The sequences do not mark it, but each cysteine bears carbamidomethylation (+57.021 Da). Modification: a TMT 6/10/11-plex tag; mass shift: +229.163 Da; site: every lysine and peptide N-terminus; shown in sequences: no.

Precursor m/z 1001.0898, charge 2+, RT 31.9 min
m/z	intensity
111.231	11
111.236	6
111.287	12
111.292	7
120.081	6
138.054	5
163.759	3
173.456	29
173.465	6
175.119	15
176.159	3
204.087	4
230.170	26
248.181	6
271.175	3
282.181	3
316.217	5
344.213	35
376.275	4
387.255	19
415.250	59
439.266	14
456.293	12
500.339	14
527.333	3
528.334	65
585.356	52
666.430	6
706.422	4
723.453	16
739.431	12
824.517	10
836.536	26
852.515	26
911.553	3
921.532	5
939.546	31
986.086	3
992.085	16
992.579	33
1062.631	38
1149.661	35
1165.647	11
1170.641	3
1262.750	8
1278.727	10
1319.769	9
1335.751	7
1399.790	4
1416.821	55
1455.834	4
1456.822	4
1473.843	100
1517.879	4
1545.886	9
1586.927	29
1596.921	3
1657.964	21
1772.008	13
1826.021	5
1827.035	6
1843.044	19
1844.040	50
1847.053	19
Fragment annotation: 175.119 y1 +R; 456.293 y4 +PAL; 666.430 y6 +PL; 723.453 y7 +G; 836.536 y8 +L; 1062.631 y10 +PE; 1149.661 y11 +S; 1262.750 y12 +L; 1319.769 y13 +G; 1416.821 y14 +P; 1473.843 y15 +G; 1586.927 y16 +L; 1657.964 y17 +A; 344.213 b1 +N; 415.250 b2 +A; 528.334 b3 +L; 585.356 b4 +G; 739.431 b6 +PG; 852.515 b7 +L; 939.546 b8 +S; 1165.647 b10 +PE; 1278.727 b11 +L; 1335.751 b12 +G; 1545.886 b14 +PL; 271.175 y2-NH3; 439.266 y4-NH3; 706.422 y7-NH3; 1399.790 y14-NH3; 1455.834 y15-H2O; 1456.822 y15-NH3; 921.532 b8-H2O; 316.217 a1; 387.255 a2; 500.339 a3; 824.517 a7; 911.553 a8; 992.085 precursor-H2O 2+; 992.579 precursor-NH3 2+; 282.181 internal-LPA; 230.170 cleaved tag
First choice: NALGPGLSPELGPLPALR [very strong]
Theoretical neutral mass: 2000.1622 Da | Share of listed intensity explained: 79% | Taxon: Homo sapiens

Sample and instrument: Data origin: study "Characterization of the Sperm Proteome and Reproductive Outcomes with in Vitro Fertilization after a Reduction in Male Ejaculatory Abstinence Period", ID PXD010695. Origin (species): Homo sapiens. The sample: material: sperm from semen; clinical group: normal. Proteins were digested with trypsin. Acquisition: HCD on Orbitrap Fusion.